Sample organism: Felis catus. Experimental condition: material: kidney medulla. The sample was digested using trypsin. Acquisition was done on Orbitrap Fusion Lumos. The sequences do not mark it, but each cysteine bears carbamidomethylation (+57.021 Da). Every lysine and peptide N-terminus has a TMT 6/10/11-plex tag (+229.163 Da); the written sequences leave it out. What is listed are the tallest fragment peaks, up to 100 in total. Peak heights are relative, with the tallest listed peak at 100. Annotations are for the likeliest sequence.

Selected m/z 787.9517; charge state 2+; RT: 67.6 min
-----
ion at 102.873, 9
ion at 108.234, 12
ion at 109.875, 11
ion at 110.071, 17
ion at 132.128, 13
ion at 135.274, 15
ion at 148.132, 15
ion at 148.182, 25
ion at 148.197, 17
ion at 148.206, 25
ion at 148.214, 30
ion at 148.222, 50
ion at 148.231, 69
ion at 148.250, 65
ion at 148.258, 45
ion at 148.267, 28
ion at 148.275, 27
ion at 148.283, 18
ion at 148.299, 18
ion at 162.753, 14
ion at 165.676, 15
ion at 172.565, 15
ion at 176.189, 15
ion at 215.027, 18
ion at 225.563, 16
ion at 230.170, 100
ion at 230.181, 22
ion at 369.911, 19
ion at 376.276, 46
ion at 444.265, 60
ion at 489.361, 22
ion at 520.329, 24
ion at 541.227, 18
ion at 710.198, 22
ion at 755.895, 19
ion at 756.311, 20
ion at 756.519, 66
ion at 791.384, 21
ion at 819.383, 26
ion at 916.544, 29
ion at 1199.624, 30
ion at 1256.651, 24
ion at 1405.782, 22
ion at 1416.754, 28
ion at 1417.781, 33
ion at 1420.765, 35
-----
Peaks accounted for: 376.276 y1 +K | 489.361 y2 +L | 756.519 y5 +PGL | 916.544 y6 +C | 444.265 b2 +VD | 819.383 b5 +SQC | 1199.624 b9 | 230.170 whole tag
Peptide: VDSQCPGLLK
Chance of being right: 0.99
Modified residues: only the fixed ones | Monoisotopic mass: 1573.8904 Da | Precursor mass error: -1.0 ppm | Intensity explained: 29% | Backbone bonds with an ion: 5 of 9 | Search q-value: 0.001 | Neutral mass: 1573.889 Da